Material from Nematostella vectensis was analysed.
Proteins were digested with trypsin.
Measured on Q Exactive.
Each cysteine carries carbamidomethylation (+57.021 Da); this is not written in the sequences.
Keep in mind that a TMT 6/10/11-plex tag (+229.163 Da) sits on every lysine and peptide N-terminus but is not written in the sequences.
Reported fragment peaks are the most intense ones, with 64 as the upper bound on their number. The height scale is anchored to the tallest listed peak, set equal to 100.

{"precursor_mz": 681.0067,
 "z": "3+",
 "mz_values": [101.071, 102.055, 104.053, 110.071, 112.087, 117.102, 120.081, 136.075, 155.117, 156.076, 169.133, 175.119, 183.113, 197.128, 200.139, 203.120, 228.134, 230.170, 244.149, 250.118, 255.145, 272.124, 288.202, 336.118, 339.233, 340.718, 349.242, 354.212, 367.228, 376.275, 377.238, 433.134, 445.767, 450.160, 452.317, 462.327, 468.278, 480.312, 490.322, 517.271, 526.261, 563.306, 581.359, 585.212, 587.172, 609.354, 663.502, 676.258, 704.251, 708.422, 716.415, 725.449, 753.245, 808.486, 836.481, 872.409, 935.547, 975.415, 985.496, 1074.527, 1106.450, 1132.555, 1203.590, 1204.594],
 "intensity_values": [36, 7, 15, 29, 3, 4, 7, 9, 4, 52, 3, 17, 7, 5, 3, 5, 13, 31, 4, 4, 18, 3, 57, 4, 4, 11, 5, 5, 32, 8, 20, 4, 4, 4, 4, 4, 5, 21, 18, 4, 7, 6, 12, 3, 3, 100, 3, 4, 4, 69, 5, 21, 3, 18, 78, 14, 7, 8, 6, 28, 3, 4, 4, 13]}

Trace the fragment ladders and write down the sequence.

The uncharged mass of the precursor at m/z 681.0067 (3+) is 2039.998 Da.

y ions read from the C-terminal end; the starting point is water plus a proton (19.018):
y1 156.076: +137.058 = H
y2 255.145: +99.069 = V
y3 354.212: +99.067 = V
y5 526.261: +172.049 = tentatively D + G, order unknown
y? 975.415: +449.154 = an open gap
y? 1106.450: +131.035 = M
Last y ion to whole peptide (MH+): 934.56 = an open gap

From the N-terminus, the b series, with one proton (1.007) as its origin:
b1 367.228: +366.221 = H with the terminal +229.16
b2 480.312: +113.084 = L/I
b3 609.354: +129.042 = E
b4 708.422: +99.068 = V
b5 836.481: +128.059 = Q
b6 935.547: +99.066 = V

Sequence with mass gaps: HLEVQVM(449.154 Da)(172.049 Da)VVH. L = Leu or Ile.

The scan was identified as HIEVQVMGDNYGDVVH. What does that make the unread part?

- GDNY: calculated 449.155, observed 449.154
- GD: calculated 172.048, observed 172.049
Peptide mass: 2039.994 Da (calculated).

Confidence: 99%
Peak annotations: {"immonium Q": 101.071, "immonium E": 102.055, "immonium M": 104.053, "immonium H": 110.071, "immonium Y": 136.075, "y1": 156.076, "int(VQ-CO)": 200.139, "int(VQ)": 228.134, "intact tag": 230.170, "y2": 255.145, "int(GDV)": 272.124, "int(YGD)": 336.118, "a1": 339.233, "y3": 354.212, "b1": 367.228, "int(GDNY)": 450.160, "a2": 452.317, "b6++": 468.278, "b2": 480.312, "y5": 526.261, "a3": 581.359, "b3": 609.354, "b4": 708.422, "a5": 808.486, "b5": 836.481, "b6": 935.547, "y9": 975.415, "y10": 1106.450}